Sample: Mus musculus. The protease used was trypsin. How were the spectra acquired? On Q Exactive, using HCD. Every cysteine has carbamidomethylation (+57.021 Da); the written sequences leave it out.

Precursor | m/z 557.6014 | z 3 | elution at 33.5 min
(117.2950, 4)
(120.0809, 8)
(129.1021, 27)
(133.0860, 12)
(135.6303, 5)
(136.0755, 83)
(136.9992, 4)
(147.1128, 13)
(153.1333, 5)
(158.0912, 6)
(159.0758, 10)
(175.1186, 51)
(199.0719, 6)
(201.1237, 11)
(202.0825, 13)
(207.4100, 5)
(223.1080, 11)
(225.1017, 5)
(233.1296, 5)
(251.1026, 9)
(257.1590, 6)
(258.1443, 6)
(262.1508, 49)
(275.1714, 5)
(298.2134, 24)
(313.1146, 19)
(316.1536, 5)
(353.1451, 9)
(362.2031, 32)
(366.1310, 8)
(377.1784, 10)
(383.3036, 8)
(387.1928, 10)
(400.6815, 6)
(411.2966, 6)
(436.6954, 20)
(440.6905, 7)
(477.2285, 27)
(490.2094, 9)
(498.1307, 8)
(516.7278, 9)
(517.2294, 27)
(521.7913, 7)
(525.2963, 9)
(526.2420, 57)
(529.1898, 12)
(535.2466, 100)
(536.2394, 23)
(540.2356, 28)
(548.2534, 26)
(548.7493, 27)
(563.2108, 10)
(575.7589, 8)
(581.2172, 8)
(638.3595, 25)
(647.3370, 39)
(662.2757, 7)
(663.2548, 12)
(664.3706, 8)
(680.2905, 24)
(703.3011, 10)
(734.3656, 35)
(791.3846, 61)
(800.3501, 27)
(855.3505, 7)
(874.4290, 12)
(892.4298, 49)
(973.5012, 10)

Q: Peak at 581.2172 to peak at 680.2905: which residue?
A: Delta = 99.0733; match: valine (V) (residue mass 99.0684).

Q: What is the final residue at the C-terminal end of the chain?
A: Lysine (K)

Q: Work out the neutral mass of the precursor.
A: The value is 1669.782 Da, the product of (m/z − 1.00728) and 3.

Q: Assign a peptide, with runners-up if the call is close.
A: {"YSNSEVVTGSGLDSQK": 0.99}

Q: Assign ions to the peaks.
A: imm. Y = 136.08; y(8)+ = 791.38; y(9)+ = 892.43; y(6)+ = 647.34; y(7)+ = 734.37; y(3)+ = 362.20; y(1)-H2O+ = 129.10; y(4)+ = 477.23; b(6)+ = 680.29; y(1)+ = 147.11; int(GSG) = 202.08; b(6)-NH3+ = 663.25; y(9)-H2O+ = 874.43; a(2)+ = 223.11; b(5)-H2O+ = 563.21; y(8)-H2O++ = 387.19; y(10)-H2O+ = 973.50; b(2)+ = 251.10; b(5)+ = 581.22; b(6)-H2O+ = 662.28; y(2)-NH3+ = 258.14; y(2)-H2O+ = 257.16; y(2)+ = 275.17

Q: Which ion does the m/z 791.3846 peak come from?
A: m/z 791.3846 is due to y(8)+, that is, the last 8 residues (GSGLDSQK), charge 1+.